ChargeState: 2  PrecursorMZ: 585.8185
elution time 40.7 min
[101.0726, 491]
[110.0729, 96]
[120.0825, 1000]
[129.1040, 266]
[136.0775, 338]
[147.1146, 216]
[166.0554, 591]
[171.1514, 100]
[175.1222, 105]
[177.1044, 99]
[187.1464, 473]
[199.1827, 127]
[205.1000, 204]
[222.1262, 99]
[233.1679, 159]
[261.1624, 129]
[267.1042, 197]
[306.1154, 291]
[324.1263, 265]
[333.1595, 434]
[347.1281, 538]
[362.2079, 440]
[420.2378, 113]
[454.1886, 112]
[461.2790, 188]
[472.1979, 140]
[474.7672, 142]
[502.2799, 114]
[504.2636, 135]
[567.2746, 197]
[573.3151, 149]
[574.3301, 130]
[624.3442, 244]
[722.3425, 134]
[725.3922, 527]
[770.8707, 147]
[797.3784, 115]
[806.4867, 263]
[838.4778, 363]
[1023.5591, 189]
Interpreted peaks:
| m/z | ion |
|---|---|
| 147.1146 | y(1)+ +K |
| 362.2079 | y(3)+ +SQ |
| 461.2790 | y(4)+ +V |
| 624.3442 | y(5)+ +Y |
| 725.3922 | y(6)+ +T |
| 838.4778 | y(7)+ +L |
| 1023.5591 | y(9)+ +GQ |
| 205.1000 | b(2)+ +FG |
| 333.1595 | b(3)+ +Q |
| 129.1040 | y(1)-H2O+ |
| 474.7672 | y(8)-H2O++ |
| 177.1044 | a(2)+ |
| 101.0726 | immonium Q |
| 120.0825 | immonium F |
| 136.0775 | immonium Y |
Top candidate: FGQLTYVSQK - 99%
Chemical formula: C54H83N13O16 | Calculated mass: 1169.6081 Da | Error: +12.3 ppm | Cleavages seen: 8 of 9 | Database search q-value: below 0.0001 | Order not shown by the fragments: S8-Q9

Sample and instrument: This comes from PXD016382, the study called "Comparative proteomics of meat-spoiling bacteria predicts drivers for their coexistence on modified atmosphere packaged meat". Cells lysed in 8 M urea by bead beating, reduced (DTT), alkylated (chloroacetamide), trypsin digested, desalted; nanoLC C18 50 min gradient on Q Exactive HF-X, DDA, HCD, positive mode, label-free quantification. Experimental condition: material: bacterial cells; medium: meat simulation medium; time: exponential growth phase. The proteins had been digested by trypsin. Tandem mass spectra were obtained on Q Exactive HF-X by means of HCD fragmentation.